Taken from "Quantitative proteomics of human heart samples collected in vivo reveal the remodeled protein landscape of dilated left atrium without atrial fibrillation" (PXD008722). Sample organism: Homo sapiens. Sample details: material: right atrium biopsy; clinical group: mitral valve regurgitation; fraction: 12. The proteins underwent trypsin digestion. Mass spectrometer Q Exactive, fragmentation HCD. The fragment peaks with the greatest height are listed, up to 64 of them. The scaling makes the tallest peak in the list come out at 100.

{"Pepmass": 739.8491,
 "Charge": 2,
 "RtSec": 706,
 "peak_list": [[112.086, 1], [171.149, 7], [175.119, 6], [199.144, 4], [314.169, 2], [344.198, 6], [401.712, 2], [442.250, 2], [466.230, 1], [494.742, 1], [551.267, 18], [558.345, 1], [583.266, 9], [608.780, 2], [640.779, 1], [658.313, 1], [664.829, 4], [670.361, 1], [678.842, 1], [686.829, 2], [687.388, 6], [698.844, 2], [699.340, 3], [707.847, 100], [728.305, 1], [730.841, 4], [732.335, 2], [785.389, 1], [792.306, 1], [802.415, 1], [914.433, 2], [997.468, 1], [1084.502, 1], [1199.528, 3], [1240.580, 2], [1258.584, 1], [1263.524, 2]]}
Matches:
1. VVDSM[Oxidation]EDEVQRR (0.99)
Modifications: oxidation on M5 | Monoisotopic mass: 1477.6831 Da | Explained intensity: 85% | Organism: Homo sapiens | Residues whose order the peaks leave open: S4-M5, V9-R11
Annotated peaks:
- 112.086: imm(R-NH3)
- 171.149: a2
- 175.119: y1
- 199.144: b2
- 314.169: b3
- 401.712: y6++
- 442.250: y3-NH3
- 466.230: y7++
- 551.267: y9-CH4SO++
- 558.345: y4
- 583.266: y9++
- 608.780: y10-CH4SO++
- 640.779: y10++
- 670.361: y5-NH3
- 687.388: y5
- 707.847: precursor-CH4SO++
- 728.305: b7-CH4SO
- 730.841: precursor-H2O++
- 785.389: y6-NH3
- 792.306: b7
- 802.415: y6
- 914.433: y7-NH3
- 1240.580: b11-CH4SO
- 1263.524: y10-NH3